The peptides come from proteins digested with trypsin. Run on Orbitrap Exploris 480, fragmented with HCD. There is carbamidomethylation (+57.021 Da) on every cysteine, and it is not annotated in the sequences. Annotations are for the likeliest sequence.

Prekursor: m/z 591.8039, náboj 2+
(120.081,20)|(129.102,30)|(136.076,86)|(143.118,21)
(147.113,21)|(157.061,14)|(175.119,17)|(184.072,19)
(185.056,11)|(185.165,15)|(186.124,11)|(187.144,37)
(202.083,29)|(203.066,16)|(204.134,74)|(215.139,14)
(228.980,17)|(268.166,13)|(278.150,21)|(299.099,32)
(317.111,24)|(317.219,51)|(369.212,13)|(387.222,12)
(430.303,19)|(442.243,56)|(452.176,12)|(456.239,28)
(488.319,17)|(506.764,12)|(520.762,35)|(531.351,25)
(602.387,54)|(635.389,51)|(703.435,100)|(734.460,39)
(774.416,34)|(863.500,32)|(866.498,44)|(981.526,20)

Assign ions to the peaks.
129.102 [y1-H2O], 136.076 [imm. Y], 147.113 [y1], 184.072 [b3-H2O], 185.056 [int SD-H2O], 186.124 [y2-H2O], 187.144 [int TL-CO], 202.083 [b3], 203.066 [int SD], 204.134 [y2], 215.139 [int TL], 299.099 [b4-H2O], 317.111 [b4], 317.219 [y3], 387.222 [int TATL], 430.303 [y4], 531.351 [y5], 602.387 [y6], 703.435 [y7], 866.498 [y8], 981.526 [y9]

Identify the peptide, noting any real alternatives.
1. GGSDYTATLLGK: confident

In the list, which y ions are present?
y1, y2, y3, y4, y5, y6, y7, y8 and y9.

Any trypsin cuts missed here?
Missed cleavages: none.

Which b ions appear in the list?
b3 and b4.

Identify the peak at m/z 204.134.
The ion y2 gives the peak at m/z 204.134; it corresponds to the last 2 residues (GK), charge 1+.